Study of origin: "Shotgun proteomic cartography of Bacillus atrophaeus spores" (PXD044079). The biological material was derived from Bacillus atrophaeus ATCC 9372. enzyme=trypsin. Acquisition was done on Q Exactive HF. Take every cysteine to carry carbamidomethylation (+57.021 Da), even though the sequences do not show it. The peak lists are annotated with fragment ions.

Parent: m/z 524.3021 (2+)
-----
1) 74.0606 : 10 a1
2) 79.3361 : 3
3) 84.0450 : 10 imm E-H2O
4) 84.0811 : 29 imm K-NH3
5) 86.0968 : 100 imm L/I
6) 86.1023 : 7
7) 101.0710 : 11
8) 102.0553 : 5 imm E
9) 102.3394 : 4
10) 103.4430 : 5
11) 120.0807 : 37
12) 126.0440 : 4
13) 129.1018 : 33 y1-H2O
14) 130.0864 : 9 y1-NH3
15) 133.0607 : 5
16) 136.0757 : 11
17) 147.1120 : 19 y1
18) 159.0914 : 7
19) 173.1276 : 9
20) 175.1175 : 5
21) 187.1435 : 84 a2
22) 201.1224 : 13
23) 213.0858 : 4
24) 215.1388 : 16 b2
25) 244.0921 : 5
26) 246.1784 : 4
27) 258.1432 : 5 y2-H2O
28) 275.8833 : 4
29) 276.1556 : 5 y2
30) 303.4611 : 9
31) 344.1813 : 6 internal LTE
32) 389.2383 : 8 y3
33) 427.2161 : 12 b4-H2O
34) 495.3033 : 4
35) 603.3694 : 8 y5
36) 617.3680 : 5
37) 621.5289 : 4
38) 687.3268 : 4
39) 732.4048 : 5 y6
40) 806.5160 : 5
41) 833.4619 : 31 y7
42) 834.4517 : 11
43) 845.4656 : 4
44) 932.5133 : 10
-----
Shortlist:
* TLTELTLEK (0.99)
Modifications: none | Bond coverage: 6 of 8 | Protein: YugO (BATR1942_13505, A0ABM5M0N5) | Precursor neutral mass: 1046.590 Da | Stretches of unproven order: T1-L2, L5-T6